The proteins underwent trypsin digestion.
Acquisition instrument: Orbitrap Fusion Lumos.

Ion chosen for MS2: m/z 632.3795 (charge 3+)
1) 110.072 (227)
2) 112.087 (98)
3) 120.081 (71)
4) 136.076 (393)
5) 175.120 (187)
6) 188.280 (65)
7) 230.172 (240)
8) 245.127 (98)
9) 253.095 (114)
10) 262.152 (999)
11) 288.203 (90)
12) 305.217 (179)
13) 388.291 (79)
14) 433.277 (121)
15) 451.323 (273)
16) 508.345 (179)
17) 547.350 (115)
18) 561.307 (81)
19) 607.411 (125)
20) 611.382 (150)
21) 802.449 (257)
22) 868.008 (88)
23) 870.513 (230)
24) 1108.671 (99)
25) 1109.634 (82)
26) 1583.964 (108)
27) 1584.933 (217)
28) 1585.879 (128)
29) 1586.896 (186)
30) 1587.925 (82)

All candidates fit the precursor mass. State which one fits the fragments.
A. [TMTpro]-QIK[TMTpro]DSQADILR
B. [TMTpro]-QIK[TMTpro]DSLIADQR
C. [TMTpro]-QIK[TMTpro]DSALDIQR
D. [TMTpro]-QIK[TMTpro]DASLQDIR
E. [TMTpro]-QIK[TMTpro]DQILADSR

E fits best.

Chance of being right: 0.99
Annotated peaks: 175.120 y1, 262.152 y2, 561.307 y5, 802.449 y7, 433.277 b1, 547.350 b4(2+), 611.382 b5(2+), 245.127 y2-17, 112.087 immonium R-17, 305.217 intact tag